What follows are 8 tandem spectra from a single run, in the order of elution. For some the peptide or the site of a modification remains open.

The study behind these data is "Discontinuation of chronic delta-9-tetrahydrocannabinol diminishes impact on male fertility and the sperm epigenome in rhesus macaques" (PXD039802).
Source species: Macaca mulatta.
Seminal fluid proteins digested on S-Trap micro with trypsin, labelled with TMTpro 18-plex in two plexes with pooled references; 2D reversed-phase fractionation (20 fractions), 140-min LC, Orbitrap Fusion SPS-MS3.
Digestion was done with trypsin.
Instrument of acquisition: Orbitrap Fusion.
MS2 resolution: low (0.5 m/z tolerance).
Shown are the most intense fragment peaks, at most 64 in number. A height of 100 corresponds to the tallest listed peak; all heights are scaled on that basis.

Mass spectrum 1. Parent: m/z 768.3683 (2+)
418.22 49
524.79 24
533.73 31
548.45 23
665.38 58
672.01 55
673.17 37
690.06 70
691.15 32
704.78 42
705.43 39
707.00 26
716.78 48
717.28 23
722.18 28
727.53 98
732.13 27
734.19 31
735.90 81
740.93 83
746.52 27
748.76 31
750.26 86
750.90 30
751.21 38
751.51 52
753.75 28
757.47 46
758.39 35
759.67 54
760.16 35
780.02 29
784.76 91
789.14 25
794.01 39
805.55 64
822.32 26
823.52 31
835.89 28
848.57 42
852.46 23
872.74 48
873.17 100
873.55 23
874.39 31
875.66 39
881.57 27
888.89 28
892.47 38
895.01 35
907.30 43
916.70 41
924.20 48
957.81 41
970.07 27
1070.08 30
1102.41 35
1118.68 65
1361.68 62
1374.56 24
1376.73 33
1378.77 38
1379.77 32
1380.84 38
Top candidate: [TMTpro]-ENPTQEDQDR (likely, 80%); or anything else (long shot, 20%)
Measured neutral mass: 1534.722 Da
Matched peaks: 418.22 y3, 548.45 b2, 746.52 b4, 759.67 precursor-H2O++, 1102.41 y9, 1118.68 b7, 1361.68 b9

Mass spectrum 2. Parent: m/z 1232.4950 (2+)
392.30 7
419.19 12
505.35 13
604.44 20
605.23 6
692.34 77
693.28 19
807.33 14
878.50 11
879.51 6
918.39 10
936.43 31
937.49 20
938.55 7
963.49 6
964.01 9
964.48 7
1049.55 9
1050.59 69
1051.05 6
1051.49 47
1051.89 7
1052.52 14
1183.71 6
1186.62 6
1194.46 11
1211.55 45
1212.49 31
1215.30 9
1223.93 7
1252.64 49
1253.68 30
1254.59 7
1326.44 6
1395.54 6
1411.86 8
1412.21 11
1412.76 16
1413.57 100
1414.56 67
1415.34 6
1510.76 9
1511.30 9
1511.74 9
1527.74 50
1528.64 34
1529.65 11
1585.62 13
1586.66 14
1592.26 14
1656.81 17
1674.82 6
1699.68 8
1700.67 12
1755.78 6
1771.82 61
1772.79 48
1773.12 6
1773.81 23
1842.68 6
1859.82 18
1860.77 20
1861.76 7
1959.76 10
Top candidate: not identified
Measured neutral mass: 2462.975 Da

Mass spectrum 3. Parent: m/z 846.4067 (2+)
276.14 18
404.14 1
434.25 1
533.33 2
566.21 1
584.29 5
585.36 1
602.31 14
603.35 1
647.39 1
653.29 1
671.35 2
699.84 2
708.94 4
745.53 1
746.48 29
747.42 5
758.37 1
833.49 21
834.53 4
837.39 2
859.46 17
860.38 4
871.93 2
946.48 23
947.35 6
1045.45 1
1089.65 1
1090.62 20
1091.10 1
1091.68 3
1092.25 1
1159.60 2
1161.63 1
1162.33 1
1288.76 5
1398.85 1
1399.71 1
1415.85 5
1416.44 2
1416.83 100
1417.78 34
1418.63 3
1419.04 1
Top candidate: no reliable match
Measured neutral mass: 1690.799 Da

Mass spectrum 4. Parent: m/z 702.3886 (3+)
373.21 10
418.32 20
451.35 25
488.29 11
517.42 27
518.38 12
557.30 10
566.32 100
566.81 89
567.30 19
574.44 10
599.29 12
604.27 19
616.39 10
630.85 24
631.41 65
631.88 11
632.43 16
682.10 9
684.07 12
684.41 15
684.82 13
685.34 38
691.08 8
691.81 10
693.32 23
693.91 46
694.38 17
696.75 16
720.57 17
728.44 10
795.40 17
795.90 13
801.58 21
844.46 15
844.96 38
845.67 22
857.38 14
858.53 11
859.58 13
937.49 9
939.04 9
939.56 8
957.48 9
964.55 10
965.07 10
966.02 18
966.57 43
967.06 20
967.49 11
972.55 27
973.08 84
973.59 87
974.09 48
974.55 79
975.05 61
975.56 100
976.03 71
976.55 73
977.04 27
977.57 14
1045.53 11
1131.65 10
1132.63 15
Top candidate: no peptide assigned
Measured neutral mass: 2104.144 Da

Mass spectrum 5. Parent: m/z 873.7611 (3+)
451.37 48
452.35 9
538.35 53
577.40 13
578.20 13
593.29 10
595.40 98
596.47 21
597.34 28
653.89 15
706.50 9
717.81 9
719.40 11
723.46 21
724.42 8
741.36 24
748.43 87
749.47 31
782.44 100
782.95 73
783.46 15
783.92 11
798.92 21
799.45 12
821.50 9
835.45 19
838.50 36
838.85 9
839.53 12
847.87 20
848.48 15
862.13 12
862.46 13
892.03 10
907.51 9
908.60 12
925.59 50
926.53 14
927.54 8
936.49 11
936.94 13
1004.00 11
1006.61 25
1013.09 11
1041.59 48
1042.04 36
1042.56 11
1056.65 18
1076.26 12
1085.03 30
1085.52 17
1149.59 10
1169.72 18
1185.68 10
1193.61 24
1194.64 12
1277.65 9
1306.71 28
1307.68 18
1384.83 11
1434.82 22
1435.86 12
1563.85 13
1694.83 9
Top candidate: [TMTpro]-M[Oxidation]GPIGTEADENQTVEEM[Oxidation]K[TMTpro] (toss-up, 55%); or anything else (toss-up, 45%)
Measured neutral mass: 2618.261 Da
Matched peaks: 451.37 y1, 719.40 b4, 782.44 b12++, 838.50 y4-H2O, 1006.61 b7, 1056.65 y6, 1563.85 b12

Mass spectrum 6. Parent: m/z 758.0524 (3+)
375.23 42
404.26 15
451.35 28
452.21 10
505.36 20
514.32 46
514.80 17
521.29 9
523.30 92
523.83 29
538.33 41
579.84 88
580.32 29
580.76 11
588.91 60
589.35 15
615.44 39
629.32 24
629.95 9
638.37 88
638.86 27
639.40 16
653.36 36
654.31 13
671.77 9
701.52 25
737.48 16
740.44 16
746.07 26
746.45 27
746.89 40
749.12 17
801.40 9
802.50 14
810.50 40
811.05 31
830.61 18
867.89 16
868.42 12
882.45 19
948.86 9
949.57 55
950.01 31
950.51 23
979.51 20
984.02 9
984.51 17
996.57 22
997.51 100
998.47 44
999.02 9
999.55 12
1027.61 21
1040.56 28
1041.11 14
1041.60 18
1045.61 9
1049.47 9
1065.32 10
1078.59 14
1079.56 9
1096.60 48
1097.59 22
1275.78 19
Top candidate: [TMTpro]-VTPVENTMVDQTDYSIR (near certain, 99%)
Mods: a TMTpro tag on the N-terminus | Calculated monoisotopic mass: 2271.1378 Da | Cleavages seen: 12 of 16 | Measured neutral mass: 2271.135 Da
Matched peaks: 375.23 y3, 404.26 b1, 505.36 b2, 521.29 y4-NH3, 538.33 y4, 579.84 b8-H2O++, 588.91 b8++, 638.37 b9++, 653.36 y5, 654.31 y5 iso1, 701.52 b4, 802.50 a5, 810.50 b12++, 830.61 b5, 867.89 b13++, 882.45 y7, 949.57 b14++, 979.51 y8-H2O, 984.02 b15-H2O++, 997.51 y8, 998.47 y8 iso1, 1027.61 b7-H2O, 1040.56 b16-H2O++, 1045.61 b7, 1049.47 b16++, 1078.59 y9-H2O, 1079.56 y9-H2O iso1, 1096.60 y9, 1097.59 y9 iso1, 1275.78 b9

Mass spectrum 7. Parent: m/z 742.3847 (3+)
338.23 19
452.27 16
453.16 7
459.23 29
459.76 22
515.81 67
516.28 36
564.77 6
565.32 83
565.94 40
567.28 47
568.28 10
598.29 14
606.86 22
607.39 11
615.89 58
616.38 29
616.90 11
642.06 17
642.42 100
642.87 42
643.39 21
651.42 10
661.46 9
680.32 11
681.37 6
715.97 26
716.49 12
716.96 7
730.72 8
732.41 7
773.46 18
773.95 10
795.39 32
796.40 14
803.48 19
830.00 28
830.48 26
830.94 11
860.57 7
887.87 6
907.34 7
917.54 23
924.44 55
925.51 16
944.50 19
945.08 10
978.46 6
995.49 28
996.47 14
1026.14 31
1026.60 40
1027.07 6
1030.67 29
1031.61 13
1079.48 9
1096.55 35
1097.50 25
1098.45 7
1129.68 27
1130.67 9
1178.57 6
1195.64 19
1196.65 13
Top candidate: unknown
Measured neutral mass: 2224.132 Da

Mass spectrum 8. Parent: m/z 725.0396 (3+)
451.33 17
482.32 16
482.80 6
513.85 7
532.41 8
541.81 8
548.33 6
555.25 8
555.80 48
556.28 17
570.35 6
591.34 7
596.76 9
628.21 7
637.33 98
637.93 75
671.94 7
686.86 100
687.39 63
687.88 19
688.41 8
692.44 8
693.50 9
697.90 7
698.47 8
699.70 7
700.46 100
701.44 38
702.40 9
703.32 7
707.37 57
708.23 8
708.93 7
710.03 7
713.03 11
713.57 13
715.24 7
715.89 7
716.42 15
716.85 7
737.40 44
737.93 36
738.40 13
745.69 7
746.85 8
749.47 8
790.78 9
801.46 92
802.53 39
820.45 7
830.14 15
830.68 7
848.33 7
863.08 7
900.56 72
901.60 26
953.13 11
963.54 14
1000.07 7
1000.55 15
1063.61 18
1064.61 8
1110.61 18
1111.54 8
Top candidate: [TMTpro]-GTQEQDFYVTPETVVR (very likely, 90%)
Mods: a TMTpro tag on the N-terminus | Calculated monoisotopic mass: 2172.1024 Da | Cleavages seen: 7 of 15 | Measured neutral mass: 2172.097 Da
Matched peaks: 482.32 b6++, 532.41 y9++, 591.34 b3, 637.33 b8++, 686.86 b9++, 692.44 a4, 700.46 y6, 701.44 y6 iso1, 737.40 b10++, 801.46 y7, 802.53 y7 iso1, 820.45 a5, 900.56 y8, 901.60 y8 iso1, 963.54 b6, 1000.07 b15++, 1063.61 y9, 1064.61 y9 iso1, 1110.61 b7, 1111.54 b7 iso1